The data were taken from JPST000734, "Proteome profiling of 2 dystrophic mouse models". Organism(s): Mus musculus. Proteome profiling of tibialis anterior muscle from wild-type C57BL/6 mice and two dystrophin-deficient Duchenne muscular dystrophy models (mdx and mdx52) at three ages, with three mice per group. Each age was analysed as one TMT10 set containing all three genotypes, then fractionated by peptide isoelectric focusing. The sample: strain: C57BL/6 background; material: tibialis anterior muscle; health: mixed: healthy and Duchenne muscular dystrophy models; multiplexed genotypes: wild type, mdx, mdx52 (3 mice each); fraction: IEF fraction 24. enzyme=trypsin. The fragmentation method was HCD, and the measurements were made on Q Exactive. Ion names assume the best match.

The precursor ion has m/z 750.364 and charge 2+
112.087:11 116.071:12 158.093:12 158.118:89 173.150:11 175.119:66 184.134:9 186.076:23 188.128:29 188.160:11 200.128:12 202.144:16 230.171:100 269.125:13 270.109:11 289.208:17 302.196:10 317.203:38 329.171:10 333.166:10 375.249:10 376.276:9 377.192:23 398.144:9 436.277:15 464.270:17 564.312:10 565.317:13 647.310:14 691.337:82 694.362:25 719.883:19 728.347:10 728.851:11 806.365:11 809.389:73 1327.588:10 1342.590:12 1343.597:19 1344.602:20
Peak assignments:
mz,ion
175.119,y1
691.337,y6
806.365,y7
317.203,b1
464.270,b2
565.317,b3
694.362,b4
809.389,b5
158.093,y1-NH3
289.208,a1
436.277,a2
112.087,immonium R-NH3
230.171,cleaved tag
Proposed peptide: [+229.1629]-SFTEDTQGTER
Estimated probability: 99%
Formula: C59[13C]4H99N16[15N]O25 | Calculated monoisotopic mass: 1498.7103 Da | Bond coverage: 6 of 10 | Organism: Mus musculus